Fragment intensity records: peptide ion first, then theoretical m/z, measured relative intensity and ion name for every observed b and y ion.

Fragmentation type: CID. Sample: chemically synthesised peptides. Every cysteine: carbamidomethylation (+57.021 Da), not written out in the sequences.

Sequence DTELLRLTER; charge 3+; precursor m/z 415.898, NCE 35
175.119(3) (y1+)
203.108(1) (y3++)
217.082(16) (b2+)
259.650(1) (y4++)
304.162(2) (y2+)
337.701(16) (y5++)
346.124(4) (b3+)
364.701(5) (b6++)
394.243(25) (y6++)
405.209(4) (y3+)
421.243(1) (b7++)
450.785(49) (y7++)
459.209(3) (b4+)
471.766(1) (b8++)
515.306(100) (y8++)
518.293(7) (y4+)
536.288(1) (b9++)
565.830(3) (y9++)
572.293(4) (b5+)
674.394(1) (y5+)
728.394(1) (b6+)
841.478(1) (b7+)

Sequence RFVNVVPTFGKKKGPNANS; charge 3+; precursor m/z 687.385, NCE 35
202.126(1) (b3++)
220.093(1) (y2+)
259.148(1) (b4++)
291.130(1) (y3+)
304.177(1) (b2+)
308.682(3) (b5++)
344.175(1) (y7++)
358.216(4) (b6++)
403.245(3) (b3+)
405.173(1) (y4+)
406.742(1) (b7++)
408.222(1) (y8++)
457.266(2) (b8++)
472.270(3) (y9++)
500.780(5) (y10++)
502.226(6) (y5+)
517.288(22) (b4+)
559.247(9) (y6+)
559.311(9) (b10++)
574.315(8) (y11++)
616.357(70) (b5+)
623.359(2) (b11++)
624.838(2) (y12++)
673.365(17) (y13++)
687.342(1) (y7+)
687.406(1) (b12++)
715.425(100) (b6+)
722.899(4) (y14++)
751.454(25) (b13++)
772.433(2) (y15++)
779.964(11) (b14++)
812.478(1) (b7+)
815.437(17) (y8+)
828.491(2) (b15++)
829.455(3) (y16++)
885.512(8) (b16++)
913.525(14) (b8+)
921.031(15) (b17++)
943.532(6) (y9+)
952.523(6) (y18++)
978.052(1) (b18++)
1000.553(15) (y10+)
1060.594(6) (b9+)
1117.615(6) (b10+)
1147.622(4) (y11+)
1245.710(4) (b11+)
1248.670(3) (y12+)
1345.722(17) (y13+)
1373.805(1) (b12+)
1444.791(1) (y14+)
1543.859(1) (y15+)

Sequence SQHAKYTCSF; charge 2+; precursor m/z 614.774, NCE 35
216.098(4) (b2+)
253.118(5) (y2+)
353.157(9) (b3+)
358.180(1) (b6++)
403.181(1) (y6++)
408.704(1) (b7++)
413.149(9) (y3+)
424.194(10) (b4+)
488.719(15) (b8++)
507.229(100) (y8++)
514.197(8) (y4+)
532.235(39) (b9++)
552.289(6) (b5+)
571.258(1) (y9++)
677.260(8) (y5+)
715.352(6) (b6+)
805.355(13) (y6+)
816.400(9) (b7+)
876.392(24) (y7+)
976.431(7) (b8+)
1013.451(20) (y8+)
1063.463(1) (b9+)

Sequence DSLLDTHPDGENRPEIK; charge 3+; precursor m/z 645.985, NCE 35
195.123(1) (y3++)
203.066(1) (b2+)
260.197(13) (y2+)
316.150(8) (b3+)
378.722(7) (y6++)
389.239(1) (y3+)
429.234(5) (b4+)
440.214(3) (b8++)
443.243(1) (y7++)
471.754(15) (y8++)
486.292(2) (y4+)
526.238(1) (b10++)
529.267(1) (y9++)
544.261(3) (b5+)
577.794(14) (y10++)
590.759(1) (b11++)
642.393(1) (y5+)
696.847(36) (y12++)
725.831(3) (b13++)
754.360(59) (y13++)
756.436(2) (y6+)
774.358(3) (b14++)
782.368(5) (b7+)
810.902(100) (y14++)
838.879(39) (b15++)
867.444(28) (y15++)
879.421(1) (b8+)
895.421(10) (b16++)
910.961(1) (y16++)
942.500(5) (y8+)
994.448(7) (b9+)
1051.469(1) (b10+)
1057.527(1) (y9+)
1154.580(4) (y10+)
1180.512(2) (b11+)
1294.555(1) (b12+)
1392.687(1) (y12+)
1450.656(1) (b13+)

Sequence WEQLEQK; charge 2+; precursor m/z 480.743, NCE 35
147.113(6) (y1+)
259.153(1) (y4++)
275.171(17) (y2+)
316.129(41) (b2+)
323.182(1) (y5++)
387.703(1) (y6++)
404.214(10) (y3+)
444.188(11) (b3+)
517.298(23) (y4+)
557.272(7) (b4+)
645.357(100) (y5+)
686.314(12) (b5+)
774.399(22) (y6+)
814.373(6) (b6+)

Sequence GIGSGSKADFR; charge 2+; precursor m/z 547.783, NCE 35
171.113(1) (b2+)
175.119(2) (y1+)
228.134(1) (b3+)
315.166(1) (b4+)
322.187(98) (y2+)
362.193(1) (y6++)
372.188(1) (b5+)
387.193(1) (b9++)
390.704(1) (y7++)
434.220(2) (y8++)
437.214(1) (y3+)
459.220(1) (b6+)
460.727(1) (b10++)
462.730(14) (y9++)
508.251(3) (y4+)
519.272(1) (y10++)
587.315(1) (b7+)
636.346(2) (y5+)
658.352(1) (b8+)
723.378(2) (y6+)
773.379(100) (b9+)
780.400(4) (y7+)
867.432(1) (y8+)
920.447(1) (b10+)
924.453(5) (y9+)

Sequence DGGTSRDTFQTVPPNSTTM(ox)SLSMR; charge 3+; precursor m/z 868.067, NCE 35
306.159(1) (y2+)
331.125(1) (b4+)
345.146(1) (b7++)
393.191(1) (y3+)
418.157(1) (b5+)
421.199(1) (y7++)
469.204(1) (b9++)
506.276(1) (y4+)
515.239(1) (y9++)
533.233(2) (b10++)
572.260(1) (y10++)
583.757(7) (b11++)
593.308(1) (y5+)
620.787(1) (y11++)
633.291(13) (b12++)
669.313(100) (y12++)
681.818(2) (b13++)
689.285(2) (b7+)
718.847(2) (y13++)
730.344(1) (b14++)
740.343(2) (y6+)
769.371(2) (y14++)
787.366(1) (b15++)
790.333(2) (b8+)
830.882(3) (b16++)
833.400(3) (y15++)
841.391(3) (y7+)
881.406(1) (b17++)
906.935(1) (y16++)
937.401(2) (b9+)
942.438(2) (y8+)
957.458(1) (y17++)
1005.447(2) (b19++)
1029.470(3) (y9+)
1048.963(2) (b20++)
1065.460(2) (b10+)
1093.022(1) (y19++)
1105.505(1) (b21++)
1136.538(1) (y20++)
1166.507(2) (b11+)
1187.062(1) (y21++)
1214.541(2) (b23++)
1215.573(1) (y22++)
1240.566(1) (y11+)
1244.084(1) (y23++)
1265.576(38) (b12+)
1337.619(44) (y12+)
1362.628(1) (b13+)
1436.687(1) (y13+)
1459.681(1) (b14+)
1537.735(1) (y14+)

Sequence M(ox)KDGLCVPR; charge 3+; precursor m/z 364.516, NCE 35
136.589(3) (y2++)
175.119(8) (y1+)
186.124(4) (y3++)
266.139(60) (y4++)
272.172(100) (y2+)
276.138(3) (b2+)
281.139(30) (b5++)
322.681(3) (y5++)
351.192(7) (y6++)
361.154(1) (b6++)
371.240(64) (y3+)
391.165(1) (b3+)
408.705(4) (y7++)
410.688(37) (b7++)
448.186(4) (b4+)
459.215(2) (b8++)
472.753(13) (y8++)
531.271(65) (y4+)
561.270(20) (b5+)
644.355(1) (y5+)
701.376(1) (y6+)
721.301(9) (b6+)
816.403(1) (y7+)
820.369(1) (b7+)

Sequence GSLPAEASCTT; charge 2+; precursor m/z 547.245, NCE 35
221.113(1) (y2+)
258.145(8) (b3+)
355.198(4) (b4+)
381.144(1) (y3+)
426.235(8) (b5+)
468.176(3) (y4+)
539.213(100) (y5+)
555.277(11) (b6+)
626.314(7) (b7+)
668.256(9) (y6+)
713.346(1) (b8+)
739.293(2) (y7+)
836.345(35) (y8+)
873.377(2) (b9+)
949.430(1) (y9+)
974.425(4) (b10+)